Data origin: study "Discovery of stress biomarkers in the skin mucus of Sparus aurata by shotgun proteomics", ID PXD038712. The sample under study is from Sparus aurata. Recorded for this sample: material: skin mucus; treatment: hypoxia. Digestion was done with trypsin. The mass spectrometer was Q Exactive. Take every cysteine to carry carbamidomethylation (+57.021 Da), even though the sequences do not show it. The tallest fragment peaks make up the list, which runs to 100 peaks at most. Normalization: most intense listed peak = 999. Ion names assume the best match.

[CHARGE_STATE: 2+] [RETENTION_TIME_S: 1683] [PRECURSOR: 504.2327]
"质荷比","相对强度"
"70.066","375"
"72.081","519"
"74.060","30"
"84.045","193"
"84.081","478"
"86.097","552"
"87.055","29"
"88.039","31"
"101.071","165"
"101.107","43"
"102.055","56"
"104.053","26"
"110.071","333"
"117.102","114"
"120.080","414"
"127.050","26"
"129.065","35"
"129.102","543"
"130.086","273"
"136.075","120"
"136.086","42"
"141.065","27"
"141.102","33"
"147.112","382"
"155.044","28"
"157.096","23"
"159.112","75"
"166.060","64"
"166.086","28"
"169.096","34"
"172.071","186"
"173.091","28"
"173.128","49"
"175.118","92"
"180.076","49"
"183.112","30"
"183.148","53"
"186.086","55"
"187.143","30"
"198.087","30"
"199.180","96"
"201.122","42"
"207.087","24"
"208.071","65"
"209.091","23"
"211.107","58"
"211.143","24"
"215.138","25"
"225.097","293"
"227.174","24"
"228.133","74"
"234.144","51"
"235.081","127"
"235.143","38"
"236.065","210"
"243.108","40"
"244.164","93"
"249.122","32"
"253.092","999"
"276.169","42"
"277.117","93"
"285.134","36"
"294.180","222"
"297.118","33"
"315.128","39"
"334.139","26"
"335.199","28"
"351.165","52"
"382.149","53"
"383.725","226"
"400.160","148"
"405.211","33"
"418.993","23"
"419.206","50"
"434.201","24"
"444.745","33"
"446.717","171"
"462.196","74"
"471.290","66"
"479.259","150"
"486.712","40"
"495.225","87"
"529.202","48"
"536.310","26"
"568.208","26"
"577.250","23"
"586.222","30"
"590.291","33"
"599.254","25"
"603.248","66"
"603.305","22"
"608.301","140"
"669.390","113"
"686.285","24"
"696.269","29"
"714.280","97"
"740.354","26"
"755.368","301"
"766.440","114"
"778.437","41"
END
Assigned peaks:
imm(E-H2O)	84.045
imm(K-NH3)	84.081
a1	88.039
imm(Q)	101.071
imm(K)	101.107
imm(E)	102.055
imm(H)	110.071
imm(F)	120.080
y1-H2O	129.102
y1-NH3	130.086
y1	147.112
int GQ	186.086
a2	225.097
b2-H2O	235.081
int FE-CO	249.122
b2	253.092
y2-H2O	276.169
int FE	277.117
int HF	285.134
y2	294.180
int EGQ-H2O	297.118
int EGQ	315.128
int FEG	334.139
b3-H2O	382.149
b3	400.160
y3-NH3	405.211
y7²⁺	446.717
int FEGQ	462.196
y4	479.259
precursor-H2O²⁺	495.225
b4	529.202
b5-H2O	568.208
b5	586.222
y5-H2O	590.291
y5	608.301
a6	686.285
b6-H2O	696.269
b6	714.280
y6	755.368
Possible peptides:
#1 DHFEGQFK: very high
Modifications: none
Calculated monoisotopic mass: 1006.4508 Da
Error: +0.0 ppm
Intensity explained: 58%
Backbone bonds with an ion: 7 of 7
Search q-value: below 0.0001
Protein match: E1 ubiquitin-activating enzyme (uba7, A0A671XK77)
Order not fixed by the main ion series: none